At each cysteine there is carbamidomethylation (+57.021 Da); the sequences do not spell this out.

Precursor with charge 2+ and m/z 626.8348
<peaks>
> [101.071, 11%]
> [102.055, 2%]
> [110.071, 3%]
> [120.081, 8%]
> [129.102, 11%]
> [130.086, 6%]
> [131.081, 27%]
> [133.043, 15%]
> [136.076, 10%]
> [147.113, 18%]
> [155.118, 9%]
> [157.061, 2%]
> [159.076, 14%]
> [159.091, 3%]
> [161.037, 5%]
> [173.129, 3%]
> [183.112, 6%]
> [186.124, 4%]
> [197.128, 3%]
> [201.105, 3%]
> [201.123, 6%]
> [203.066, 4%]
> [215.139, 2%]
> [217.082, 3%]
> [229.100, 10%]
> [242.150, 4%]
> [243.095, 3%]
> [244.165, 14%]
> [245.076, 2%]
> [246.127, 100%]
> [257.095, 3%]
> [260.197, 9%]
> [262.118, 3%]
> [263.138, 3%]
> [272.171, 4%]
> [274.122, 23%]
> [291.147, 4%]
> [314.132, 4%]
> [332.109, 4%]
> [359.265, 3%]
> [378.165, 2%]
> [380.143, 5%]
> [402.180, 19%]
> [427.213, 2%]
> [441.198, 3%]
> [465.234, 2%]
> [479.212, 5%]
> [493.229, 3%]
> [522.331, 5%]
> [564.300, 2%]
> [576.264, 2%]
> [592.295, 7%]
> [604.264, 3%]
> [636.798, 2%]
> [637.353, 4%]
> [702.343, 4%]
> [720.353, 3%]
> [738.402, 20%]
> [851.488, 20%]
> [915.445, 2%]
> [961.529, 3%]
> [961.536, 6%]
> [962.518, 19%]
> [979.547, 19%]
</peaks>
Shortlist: {"CLQLTDYVIK": "99%"}
PTMs: only the fixed ones
Chemical formula: C56H93N13O17S
Theoretical neutral mass: 1251.6533 Da
Mass error: +1.4 ppm
Matched intensity: 65%
Bonds covered: 8 of 9
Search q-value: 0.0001
Measured neutral mass: 1251.655 Da
Residues whose order the peaks leave open: C1-L2
Labelled peaks:
<peaks>
> [101.071, 11%] "immonium Q"
> [102.055, 2%] "n/a"
> [110.071, 3%] "n/a"
> [120.081, 8%] "n/a"
> [129.102, 11%] "y1-H2O"
> [130.086, 6%] "y1-NH3"
> [131.081, 27%] "n/a"
> [133.043, 15%] "a1"
> [136.076, 10%] "immonium Y"
> [147.113, 18%] "y1"
> [155.118, 9%] "n/a"
> [157.061, 2%] "n/a"
> [159.076, 14%] "n/a"
> [159.091, 3%] "n/a"
> [161.037, 5%] "n/a"
> [173.129, 3%] "n/a"
> [183.112, 6%] "n/a"
> [186.124, 4%] "n/a"
> [197.128, 3%] "internal LT-H2O"
> [201.105, 3%] "n/a"
> [201.123, 6%] "n/a"
> [203.066, 4%] "n/a"
> [215.139, 2%] "internal LT"
> [217.082, 3%] "internal TD"
> [229.100, 10%] "n/a"
> [242.150, 4%] "internal LQ"
> [243.095, 3%] "n/a"
> [244.165, 14%] "n/a"
> [245.076, 2%] "n/a"
> [246.127, 100%] "a2"
> [257.095, 3%] "n/a"
> [260.197, 9%] "y2"
> [262.118, 3%] "n/a"
> [263.138, 3%] "internal YV"
> [272.171, 4%] "n/a"
> [274.122, 23%] "b2"
> [291.147, 4%] "n/a"
> [314.132, 4%] "n/a"
> [332.109, 4%] "n/a"
> [359.265, 3%] "y3"
> [378.165, 2%] "internal DYV"
> [380.143, 5%] "internal TDY"
> [402.180, 19%] "b3"
> [427.213, 2%] "n/a"
> [441.198, 3%] "n/a"
> [465.234, 2%] "n/a"
> [479.212, 5%] "internal TDYV"
> [493.229, 3%] "internal LTDY"
> [522.331, 5%] "y4"
> [564.300, 2%] "n/a"
> [576.264, 2%] "n/a"
> [592.295, 7%] "n/a"
> [604.264, 3%] "n/a"
> [636.798, 2%] "n/a"
> [637.353, 4%] "y5"
> [702.343, 4%] "n/a"
> [720.353, 3%] "n/a"
> [738.402, 20%] "y6"
> [851.488, 20%] "y7"
> [915.445, 2%] "n/a"
> [961.529, 3%] "n/a"
> [961.536, 6%] "y8-H2O"
> [962.518, 19%] "y8-NH3"
> [979.547, 19%] "y8"
</peaks>

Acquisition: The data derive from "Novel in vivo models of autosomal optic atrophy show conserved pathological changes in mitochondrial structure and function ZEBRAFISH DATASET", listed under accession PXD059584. Species sampled: Danio rerio. Sample conditions: material: larval heads. Protein digestion was performed with trypsin. Spectrometer: Q Exactive. The software merged each recognised isotope cluster into one peak at charge 1.